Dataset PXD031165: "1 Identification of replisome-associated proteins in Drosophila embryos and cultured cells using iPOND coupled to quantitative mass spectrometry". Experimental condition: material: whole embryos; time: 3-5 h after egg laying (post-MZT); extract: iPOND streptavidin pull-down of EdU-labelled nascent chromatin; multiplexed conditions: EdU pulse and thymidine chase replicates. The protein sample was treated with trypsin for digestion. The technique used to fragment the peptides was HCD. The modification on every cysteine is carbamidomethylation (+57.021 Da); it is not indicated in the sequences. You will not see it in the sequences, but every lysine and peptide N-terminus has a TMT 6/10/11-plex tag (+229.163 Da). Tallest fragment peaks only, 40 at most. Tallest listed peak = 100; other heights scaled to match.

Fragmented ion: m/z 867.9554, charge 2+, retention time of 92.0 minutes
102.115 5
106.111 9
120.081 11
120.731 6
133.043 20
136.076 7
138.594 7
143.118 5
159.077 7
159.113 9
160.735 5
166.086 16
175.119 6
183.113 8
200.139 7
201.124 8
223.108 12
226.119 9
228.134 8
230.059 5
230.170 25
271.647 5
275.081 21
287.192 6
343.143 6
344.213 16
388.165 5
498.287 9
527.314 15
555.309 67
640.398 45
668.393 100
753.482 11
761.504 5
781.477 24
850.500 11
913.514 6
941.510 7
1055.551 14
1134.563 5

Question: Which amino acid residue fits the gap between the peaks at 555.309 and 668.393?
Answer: A difference of 113.084 is observed; it matches leucine or isoleucine (L/I), residue mass 113.084.

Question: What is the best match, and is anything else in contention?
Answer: GGPGGIICNIGSVTGF [99%]

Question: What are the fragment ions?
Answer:
120.081 → immonium F
133.043 → immonium C(cam)
159.077 → int(TG)
166.086 → y1
183.113 → int(VT-H2O)
200.139 → int(NI-CO)
201.124 → int(VT)
223.108 → y2
228.134 → int(NI)
230.170 → cleaved tag
275.081 → int(CN)
287.192 → b1
344.213 → b2
388.165 → int(ICN)
498.287 → b4
527.314 → a5
555.309 → b5
640.398 → a6
668.393 → b6
753.482 → a7
781.477 → b7
913.514 → a8
941.510 → b8
1055.551 → b9

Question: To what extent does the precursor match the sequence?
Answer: The calculated m/z comes out at 867.9559, for an error of -0.6 ppm.